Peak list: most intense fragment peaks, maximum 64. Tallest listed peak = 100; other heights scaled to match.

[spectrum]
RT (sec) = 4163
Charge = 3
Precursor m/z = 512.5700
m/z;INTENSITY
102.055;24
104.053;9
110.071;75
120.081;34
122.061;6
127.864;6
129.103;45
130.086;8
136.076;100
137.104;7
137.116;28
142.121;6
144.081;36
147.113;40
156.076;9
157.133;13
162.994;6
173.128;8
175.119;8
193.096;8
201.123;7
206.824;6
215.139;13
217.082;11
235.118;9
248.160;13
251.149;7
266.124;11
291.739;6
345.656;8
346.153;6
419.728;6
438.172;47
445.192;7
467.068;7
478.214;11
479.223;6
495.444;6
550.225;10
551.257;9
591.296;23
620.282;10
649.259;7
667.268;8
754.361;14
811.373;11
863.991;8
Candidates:
1. HQGDLSSGYLDDTK	99%
Modified residues: none
Molecular formula: C64H98N18O26
Calculated mass: 1534.6900 Da
Precursor mass error: -1.2 ppm
Explained intensity: 59%
Taxon: Homo sapiens
Residues whose order the peaks leave open: H1-Q2, G3-D4
Matched peaks: 110.071: imm(H), 129.103: y1-H2O, 130.086: y1-NH3, 136.076: imm(Y), 147.113: y1, 173.128: internal-LS-CO, 201.123: internal-LS, 217.082: internal-DT, 248.160: y2, 266.124: b2, 438.172: b4, 445.192: internal-LDDT, 478.214: y4, 551.257: b5, 591.296: y5, 620.282: b6-H2O, 754.361: y6, 811.373: y7

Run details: Organism: Homo sapiens. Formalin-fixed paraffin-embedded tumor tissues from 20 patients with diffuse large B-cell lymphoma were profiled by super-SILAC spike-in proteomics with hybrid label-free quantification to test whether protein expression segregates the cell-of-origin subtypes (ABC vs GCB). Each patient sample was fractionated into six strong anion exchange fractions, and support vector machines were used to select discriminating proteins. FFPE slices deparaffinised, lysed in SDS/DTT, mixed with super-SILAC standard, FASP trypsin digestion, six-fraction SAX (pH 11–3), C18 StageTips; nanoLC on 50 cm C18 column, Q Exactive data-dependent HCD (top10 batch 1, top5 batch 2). Peptides were generated by digestion with trypsin. MS2 fragmentation method: HCD.